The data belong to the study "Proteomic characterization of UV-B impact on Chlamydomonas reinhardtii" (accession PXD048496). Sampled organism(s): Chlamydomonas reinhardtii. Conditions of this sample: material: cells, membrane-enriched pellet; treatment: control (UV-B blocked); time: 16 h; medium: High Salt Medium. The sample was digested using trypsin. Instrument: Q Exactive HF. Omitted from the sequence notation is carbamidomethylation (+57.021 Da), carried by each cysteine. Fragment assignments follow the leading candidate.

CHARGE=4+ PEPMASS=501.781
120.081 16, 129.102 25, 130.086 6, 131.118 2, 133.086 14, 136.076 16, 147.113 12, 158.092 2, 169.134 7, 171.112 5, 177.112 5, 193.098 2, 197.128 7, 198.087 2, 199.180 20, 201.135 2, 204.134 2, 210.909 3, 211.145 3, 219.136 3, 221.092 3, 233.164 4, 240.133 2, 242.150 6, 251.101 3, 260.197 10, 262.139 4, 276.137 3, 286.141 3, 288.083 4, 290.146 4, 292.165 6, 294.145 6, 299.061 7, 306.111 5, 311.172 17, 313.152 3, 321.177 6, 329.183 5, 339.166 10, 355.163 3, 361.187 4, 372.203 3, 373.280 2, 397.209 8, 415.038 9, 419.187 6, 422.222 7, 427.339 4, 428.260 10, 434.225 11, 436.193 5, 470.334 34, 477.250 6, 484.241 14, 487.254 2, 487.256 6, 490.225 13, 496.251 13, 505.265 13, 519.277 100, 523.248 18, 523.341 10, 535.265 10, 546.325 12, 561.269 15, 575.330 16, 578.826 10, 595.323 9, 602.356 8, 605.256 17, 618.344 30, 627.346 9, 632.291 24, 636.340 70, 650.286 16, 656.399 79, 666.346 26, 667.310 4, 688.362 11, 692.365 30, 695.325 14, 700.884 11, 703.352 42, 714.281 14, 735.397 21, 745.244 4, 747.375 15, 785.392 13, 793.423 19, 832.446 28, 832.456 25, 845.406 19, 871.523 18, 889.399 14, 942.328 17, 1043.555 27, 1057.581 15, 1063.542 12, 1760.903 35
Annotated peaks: 147.113 y1 +K; 260.197 y2 +L; 373.280 y3 +L; 470.334 y4 +P; 656.399 y6 +GE; 871.523 y8 +SK; 578.826 y11++ +LGD; 636.340 y12++ +D; 129.102 y1-H2O; 130.086 y1-NH3; 627.346 y12-H2O++; 1760.903 y16-NH3; 666.346 b12-NH3++; 199.180 a2; 286.141 int(DLG); 311.172 int(LQS-H2O); 329.183 int(LQS); 397.209 int(GEPL); 136.076 immonium Y
Best candidate: LLQSYKDLGDSKGEPLLK 0.99
Modified residues: none
Calculated mass: 2003.0939 Da
Intensity explained: 31%
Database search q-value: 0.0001